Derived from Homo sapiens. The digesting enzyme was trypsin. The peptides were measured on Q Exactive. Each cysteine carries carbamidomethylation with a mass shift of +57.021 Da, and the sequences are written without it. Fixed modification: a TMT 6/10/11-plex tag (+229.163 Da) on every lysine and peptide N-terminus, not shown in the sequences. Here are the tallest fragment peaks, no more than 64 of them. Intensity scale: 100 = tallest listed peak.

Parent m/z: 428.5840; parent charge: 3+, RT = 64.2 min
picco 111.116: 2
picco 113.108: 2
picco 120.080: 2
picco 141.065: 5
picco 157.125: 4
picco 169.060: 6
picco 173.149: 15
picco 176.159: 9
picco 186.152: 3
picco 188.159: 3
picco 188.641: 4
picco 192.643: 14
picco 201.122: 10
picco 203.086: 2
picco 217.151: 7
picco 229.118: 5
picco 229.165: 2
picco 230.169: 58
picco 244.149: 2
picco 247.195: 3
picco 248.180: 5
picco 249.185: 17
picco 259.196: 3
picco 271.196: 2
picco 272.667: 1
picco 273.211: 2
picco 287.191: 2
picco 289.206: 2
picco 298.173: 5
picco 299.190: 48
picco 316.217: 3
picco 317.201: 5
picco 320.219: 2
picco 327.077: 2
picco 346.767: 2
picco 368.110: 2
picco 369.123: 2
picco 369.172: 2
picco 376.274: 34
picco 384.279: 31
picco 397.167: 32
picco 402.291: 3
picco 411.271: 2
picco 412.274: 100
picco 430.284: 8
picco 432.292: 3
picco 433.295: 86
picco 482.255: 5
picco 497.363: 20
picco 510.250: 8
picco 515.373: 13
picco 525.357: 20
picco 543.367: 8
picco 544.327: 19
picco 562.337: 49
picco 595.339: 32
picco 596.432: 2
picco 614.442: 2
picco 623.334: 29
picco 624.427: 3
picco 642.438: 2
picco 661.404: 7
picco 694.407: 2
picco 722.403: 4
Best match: S(+79.97)LIVEGK
Estimated probability: 0.55
Alternatives: S(+79.97)ILVEGK 0.40
Annotation for the leading candidate:
188.641	y_1 2+
201.122	internal VE-CO
217.151	y_2 2+
229.118	internal VE
230.169	intact tag
272.667	y_3-H2O 2+
369.172	a_1
376.274	y_1
397.167	b_1
412.274	b_2-H3PO4
433.295	y_2
482.255	a_2
510.250	b_2
525.357	b_3-H3PO4
544.327	y_3-H2O
562.337	y_3
595.339	a_3
623.334	b_3
624.427	b_4-H3PO4
661.404	y_4
694.407	a_4
722.403	b_4